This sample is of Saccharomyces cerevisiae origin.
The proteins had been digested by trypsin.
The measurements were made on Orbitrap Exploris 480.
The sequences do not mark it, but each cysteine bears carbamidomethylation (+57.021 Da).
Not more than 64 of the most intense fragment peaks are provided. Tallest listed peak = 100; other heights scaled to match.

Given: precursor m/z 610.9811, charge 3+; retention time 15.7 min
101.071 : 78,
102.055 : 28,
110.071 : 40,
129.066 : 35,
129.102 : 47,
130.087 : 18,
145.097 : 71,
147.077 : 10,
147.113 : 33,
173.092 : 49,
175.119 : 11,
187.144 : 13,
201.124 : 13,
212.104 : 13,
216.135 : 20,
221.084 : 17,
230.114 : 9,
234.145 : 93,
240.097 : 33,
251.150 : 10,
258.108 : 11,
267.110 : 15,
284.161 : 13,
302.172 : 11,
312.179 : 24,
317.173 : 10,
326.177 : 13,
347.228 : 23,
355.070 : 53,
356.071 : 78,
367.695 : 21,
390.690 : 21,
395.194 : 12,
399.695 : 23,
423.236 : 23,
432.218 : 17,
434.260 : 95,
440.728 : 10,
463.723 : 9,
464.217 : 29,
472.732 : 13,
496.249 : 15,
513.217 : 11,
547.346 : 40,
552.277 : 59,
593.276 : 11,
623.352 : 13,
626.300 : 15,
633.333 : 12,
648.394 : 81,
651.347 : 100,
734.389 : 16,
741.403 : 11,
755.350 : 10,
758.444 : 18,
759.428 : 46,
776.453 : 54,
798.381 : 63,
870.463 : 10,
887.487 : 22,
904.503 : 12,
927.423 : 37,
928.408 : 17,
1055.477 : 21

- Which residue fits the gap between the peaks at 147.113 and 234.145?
  Gap: 87.032 | Match: serine (S) | Residue mass: 87.032

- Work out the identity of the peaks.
  147.113,y1 +K
234.145,y2 +S
347.228,y3 +I
434.260,y4 +S
547.346,y5 +I
648.394,y6 +T
776.453,y7 +Q
904.503,y8 +Q
173.092,b2 +TA
423.236,b4 +IH
552.277,b5 +E
651.347,b6 +V
326.177,b6^2
798.381,b7 +M(ox)
399.695,b7^2
927.423,b8 +E
464.217,b8^2
1055.477,b9 +Q
129.102,y1-H2O
130.087,y1-NH3
216.135,y2-H2O
758.444,y7-H2O
759.428,y7-NH3
887.487,y8-NH3
633.333,b6-H2O
317.173,b6-H2O^2
390.690,b7-H2O^2
145.097,a2
623.352,a6
201.124,internal IS
212.104,internal QT-H2O
230.114,internal QT
240.097,internal EQ-H2O
251.150,internal IH
258.108,internal EQ
267.110,internal HE
284.161,internal TIS-H2O
302.172,internal TIS
513.217,internal HEVM(ox)
101.071,immonium Q
102.055,immonium E
110.071,immonium H

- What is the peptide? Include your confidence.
  TAIHEVM(ox)EQQTISISK - secure, 99%

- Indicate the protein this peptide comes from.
  DNA replication licensing factor MCM7 (MCM7, P38132), residues 535 to 550.

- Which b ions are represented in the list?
  b2, b4, b5, b6, b7, b8 and b9.

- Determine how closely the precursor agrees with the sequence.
  Against the calculated m/z of 610.9804, the error is +1.2 ppm.

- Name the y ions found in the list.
  y1, y2, y3, y4, y5, y6, y7 and y8.